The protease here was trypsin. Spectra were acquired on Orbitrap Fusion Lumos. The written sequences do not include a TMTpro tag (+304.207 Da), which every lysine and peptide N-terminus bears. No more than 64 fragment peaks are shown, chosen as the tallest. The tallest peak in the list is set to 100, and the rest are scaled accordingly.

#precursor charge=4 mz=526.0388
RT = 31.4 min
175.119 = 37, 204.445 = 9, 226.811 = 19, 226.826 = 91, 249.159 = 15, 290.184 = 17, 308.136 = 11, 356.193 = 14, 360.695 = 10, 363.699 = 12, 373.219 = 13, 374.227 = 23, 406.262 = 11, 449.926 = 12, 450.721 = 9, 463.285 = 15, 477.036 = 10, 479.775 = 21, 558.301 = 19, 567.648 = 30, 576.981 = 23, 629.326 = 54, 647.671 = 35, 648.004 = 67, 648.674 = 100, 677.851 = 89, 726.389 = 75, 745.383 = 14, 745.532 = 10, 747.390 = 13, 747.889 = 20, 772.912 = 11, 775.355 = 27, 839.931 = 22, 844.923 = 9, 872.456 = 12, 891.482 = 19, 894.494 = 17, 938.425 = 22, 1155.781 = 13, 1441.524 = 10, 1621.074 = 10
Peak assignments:
* 175.12 = y1
* 356.19 = y3-NH3
* 363.70 = y8 2+
* 373.22 = y3
* 374.23 = b4 2+
* 406.26 = b1
* 463.29 = b2
* 479.78 = b7 2+
* 558.30 = y6
* 576.98 = b15 3+
* 677.85 = y14 2+
* 726.39 = y8
* 747.39 = y15-NH3 2+
* 747.89 = y15-NH3 2+ isotope
* 839.93 = y17-NH3 2+
Likeliest peptide: TGQRPGGFNRPAGGAPTR (confidence 99%)
Theoretical neutral mass: 2100.1262 Da; Error: -0.0 ppm; Matched intensity: 38%; From protein: Translation initiation factor IF-2 (infB, Q6MMS6); Location: 271-288; Organism: Bdellovibrio bacteriovorus; Cleavage: one end was not made by the enzyme